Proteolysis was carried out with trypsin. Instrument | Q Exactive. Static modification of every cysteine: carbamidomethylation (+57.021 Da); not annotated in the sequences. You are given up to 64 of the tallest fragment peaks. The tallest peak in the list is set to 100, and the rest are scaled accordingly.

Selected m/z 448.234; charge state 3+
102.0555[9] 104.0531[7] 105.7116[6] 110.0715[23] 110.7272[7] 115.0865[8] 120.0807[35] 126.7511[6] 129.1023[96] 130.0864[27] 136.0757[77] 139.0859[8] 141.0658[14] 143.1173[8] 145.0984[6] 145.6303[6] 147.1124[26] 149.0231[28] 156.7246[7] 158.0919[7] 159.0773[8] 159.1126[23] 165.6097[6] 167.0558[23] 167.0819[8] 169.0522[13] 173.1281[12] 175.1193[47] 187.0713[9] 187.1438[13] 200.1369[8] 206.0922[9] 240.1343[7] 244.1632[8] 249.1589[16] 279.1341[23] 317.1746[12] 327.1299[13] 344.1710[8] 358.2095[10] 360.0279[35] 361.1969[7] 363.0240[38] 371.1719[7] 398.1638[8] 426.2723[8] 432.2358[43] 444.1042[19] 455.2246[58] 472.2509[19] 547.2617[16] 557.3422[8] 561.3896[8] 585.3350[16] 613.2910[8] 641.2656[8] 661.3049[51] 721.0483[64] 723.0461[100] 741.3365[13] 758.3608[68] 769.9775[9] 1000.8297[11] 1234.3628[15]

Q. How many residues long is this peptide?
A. Residues: 12.

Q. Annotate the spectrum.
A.
175.1193: y_1 +R
361.1969: y_2 +W
432.2358: y_3 +A
547.2617: y_4 +D
661.3049: y_5 +N
758.3608: y_6 +P
358.2095: b_4
472.2509: b_5 +N
585.3350: b_6 +I
158.0919: y_1-NH3
344.1710: y_2-NH3
741.3365: y_6-NH3
371.1719: y_6-NH3 2+
455.2246: b_5-NH3
557.3422: a_6
327.1299: internal-PND
398.1638: internal-PNDA

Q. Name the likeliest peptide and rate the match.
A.
1. KGTANIPNDAWR (almost certain)

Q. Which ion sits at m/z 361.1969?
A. m/z 361.1969 is due to y_2, that is, the last 2 residues (WR), charge 1+.

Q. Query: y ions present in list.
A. y1, y2, y3, y4, y5 and y6.